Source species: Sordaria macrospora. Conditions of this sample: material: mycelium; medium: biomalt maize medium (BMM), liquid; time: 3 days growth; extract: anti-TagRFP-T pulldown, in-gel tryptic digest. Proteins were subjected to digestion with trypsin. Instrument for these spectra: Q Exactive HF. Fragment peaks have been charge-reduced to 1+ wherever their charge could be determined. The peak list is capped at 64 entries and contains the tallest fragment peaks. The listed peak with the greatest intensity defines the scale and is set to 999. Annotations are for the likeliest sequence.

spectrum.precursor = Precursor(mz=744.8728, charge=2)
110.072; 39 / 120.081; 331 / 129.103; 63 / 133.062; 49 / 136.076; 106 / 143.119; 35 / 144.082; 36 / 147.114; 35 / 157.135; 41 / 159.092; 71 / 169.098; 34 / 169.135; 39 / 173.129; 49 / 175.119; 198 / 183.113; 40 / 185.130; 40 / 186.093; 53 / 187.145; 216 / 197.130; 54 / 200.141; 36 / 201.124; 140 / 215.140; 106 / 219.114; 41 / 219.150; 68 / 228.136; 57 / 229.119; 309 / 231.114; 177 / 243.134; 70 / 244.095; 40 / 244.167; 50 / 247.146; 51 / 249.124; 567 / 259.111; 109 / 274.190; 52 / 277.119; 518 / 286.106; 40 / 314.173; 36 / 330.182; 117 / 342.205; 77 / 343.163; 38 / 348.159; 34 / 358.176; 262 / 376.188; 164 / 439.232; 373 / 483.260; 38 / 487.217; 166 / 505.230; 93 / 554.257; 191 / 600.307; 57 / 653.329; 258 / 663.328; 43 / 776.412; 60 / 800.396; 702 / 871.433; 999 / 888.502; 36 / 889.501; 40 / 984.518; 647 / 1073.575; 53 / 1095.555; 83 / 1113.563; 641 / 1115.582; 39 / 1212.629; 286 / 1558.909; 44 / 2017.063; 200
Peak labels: y1 = 175.119, y3 = 439.232, y4 = 554.257, y5 = 653.329, y6 = 800.396, y7 = 871.433, y8 = 984.518, y9 = 1113.563, y10 = 1212.629, b2 = 277.119, b3 = 376.188, b4 = 505.230, y9-H2O = 1095.555, b2-H2O = 259.111, b3-H2O = 358.176, b4-H2O = 487.217, b5-H2O = 600.307, a2 = 249.124, internal LA-CO = 157.135, internal LA = 185.130, internal VE-CO = 201.124, internal EL-CO = 215.140, internal AF = 219.114, internal FV-CO = 219.150, internal VE = 229.119, internal EL = 243.134, internal FV = 247.146, internal ELA = 314.173, internal VEL = 342.205, immonium F = 120.081, immonium Y = 136.076
Likeliest peptide: EFVELAFVDTYR (confidence 0.99)
Elemental formula: C70H101N15O21; Monoisotopic mass: 1487.7296 Da; Matched intensity: 79%; Cleavages seen: 9 of 11; Protein: asparagine--tRNA ligase (SMACR_02218, A0A8S8ZUV0); Protein positions: 280-291; Precursor neutral mass: 1487.731 Da; Order taken from the database: E1-F2, T10-Y11